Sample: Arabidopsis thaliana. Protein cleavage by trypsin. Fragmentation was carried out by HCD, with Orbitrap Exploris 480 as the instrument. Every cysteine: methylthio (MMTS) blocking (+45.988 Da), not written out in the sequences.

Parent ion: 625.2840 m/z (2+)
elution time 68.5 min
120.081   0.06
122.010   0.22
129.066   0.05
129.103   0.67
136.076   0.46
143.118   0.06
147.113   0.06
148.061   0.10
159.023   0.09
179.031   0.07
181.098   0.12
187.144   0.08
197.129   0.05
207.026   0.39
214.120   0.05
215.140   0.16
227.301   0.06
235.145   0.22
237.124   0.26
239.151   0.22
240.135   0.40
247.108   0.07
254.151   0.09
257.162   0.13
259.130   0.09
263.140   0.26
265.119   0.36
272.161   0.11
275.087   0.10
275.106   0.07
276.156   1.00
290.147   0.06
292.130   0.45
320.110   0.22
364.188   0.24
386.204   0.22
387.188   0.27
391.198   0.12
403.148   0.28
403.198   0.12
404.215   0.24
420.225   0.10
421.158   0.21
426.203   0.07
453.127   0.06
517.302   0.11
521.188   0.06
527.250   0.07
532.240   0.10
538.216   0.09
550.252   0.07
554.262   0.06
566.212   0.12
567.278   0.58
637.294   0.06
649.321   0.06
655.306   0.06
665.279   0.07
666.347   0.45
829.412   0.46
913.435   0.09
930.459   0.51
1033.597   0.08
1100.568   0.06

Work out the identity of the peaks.
ion	m/z
a1	122.01
Imm-Y	136.08
y1	148.06
a2	179.03
int. LT-CO	187.14
int. LT-H2O	197.13
b2	207.03
int. LT	215.14
int. YV-CO	235.15
int. TY-CO	237.12
int. TY-H2O	247.11
int. GLT-H2O	254.15
int. QK	257.16
y2-NH3	259.13
int. YV	263.14
int. TY	265.12
int. GLT	272.16
y2	276.16
int. YQ	292.13
b3	320.11
int. TYV	364.19
y3-H2O	386.20
y3-NH3	387.19
int. VYQ	391.20
b4-H2O	403.15
y3	404.22
int. YQK	420.23
b4	421.16
int. YVY	426.20
int. TYVY	527.25
y4-NH3	550.25
int. YVYQ	554.26
b5-H2O	566.21
y4	567.28
y5-NH3	649.32
b6-H2O	665.28
y5	666.35
y6	829.41
y7-NH3	913.44
y7	930.46
y9	1100.57

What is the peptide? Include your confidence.
CGLTYVYQKE [0.99]

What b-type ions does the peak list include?
b2, b3 and b4.

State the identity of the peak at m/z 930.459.
m/z 930.459 is labelled y7, which refers to the last 7 residues (TYVYQKE), charge 1+.

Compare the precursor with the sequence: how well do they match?
The calculated m/z equals 625.2832; accordingly, the error equals +1.3 ppm.

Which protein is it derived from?
Ubiquitin-ribosomal protein eS31y fusion protein (RPS27AB, P59232), residues 144 to 153; it is shared, with other genes numbering 1.